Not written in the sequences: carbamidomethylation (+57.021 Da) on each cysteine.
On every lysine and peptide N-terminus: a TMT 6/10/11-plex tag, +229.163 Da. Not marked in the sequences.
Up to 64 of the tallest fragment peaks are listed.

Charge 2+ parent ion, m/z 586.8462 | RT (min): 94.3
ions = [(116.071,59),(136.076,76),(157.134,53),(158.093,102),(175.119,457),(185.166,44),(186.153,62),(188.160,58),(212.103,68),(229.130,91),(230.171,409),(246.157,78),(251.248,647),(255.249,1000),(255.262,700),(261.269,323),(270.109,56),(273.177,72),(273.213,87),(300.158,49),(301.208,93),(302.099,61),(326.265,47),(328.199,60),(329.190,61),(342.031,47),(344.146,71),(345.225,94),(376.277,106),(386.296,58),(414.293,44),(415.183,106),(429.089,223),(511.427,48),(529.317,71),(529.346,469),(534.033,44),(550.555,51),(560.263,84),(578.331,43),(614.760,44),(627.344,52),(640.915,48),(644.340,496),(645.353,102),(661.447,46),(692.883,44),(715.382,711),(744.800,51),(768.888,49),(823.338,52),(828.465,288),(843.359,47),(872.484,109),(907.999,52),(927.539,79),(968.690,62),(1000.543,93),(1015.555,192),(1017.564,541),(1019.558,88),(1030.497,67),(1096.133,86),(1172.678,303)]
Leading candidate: ALDDAIVAR
Match confidence: secure
Alternative assignments: nothing close
Mods: only the fixed ones; Theoretical neutral mass: 1171.6764 Da; Mass error: +1.3 ppm; Matched intensity: 44%; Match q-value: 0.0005; Organism: Cyprinodon variegatus; Order not shown by the fragments: none
Peak annotations:
| m/z | ion |
|---|---|
| 158.093 | y1-NH3 |
| 175.119 | y1 |
| 229.130 | y2-NH3 |
| 230.171 | tag ion |
| 246.157 | y2 |
| 273.213 | a1 |
| 300.158 | int(DAI) |
| 301.208 | b1 |
| 302.099 | int(DDA) |
| 328.199 | y3-NH3 |
| 344.146 | int(LDD) |
| 345.225 | y3 |
| 386.296 | a2 |
| 414.293 | b2 |
| 415.183 | int(LDDA) |
| 529.317 | b3 |
| 529.346 | y5 |
| 578.331 | p-NH3++ |
| 627.344 | y6-NH3 |
| 644.340 | b4 |
| 715.382 | b5 |
| 828.465 | b6 |
| 872.484 | y8 |
| 927.539 | b7 |
| 1172.678 | p |

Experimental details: The sample material stems from Cyprinodon variegatus. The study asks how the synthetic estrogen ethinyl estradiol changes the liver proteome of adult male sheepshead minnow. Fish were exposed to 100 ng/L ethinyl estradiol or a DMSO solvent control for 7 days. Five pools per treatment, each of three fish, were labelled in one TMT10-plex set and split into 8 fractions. Conditions of this sample: run type: fraction series; material: liver; sex: male; TMT mix: 5 ethinyl estradiol 100 ng/L pools and 5 solvent control (DMSO) pools; time: 7 days exposure. Proteolysis was carried out with trypsin. Instrument for these spectra: LTQ Orbitrap Elite.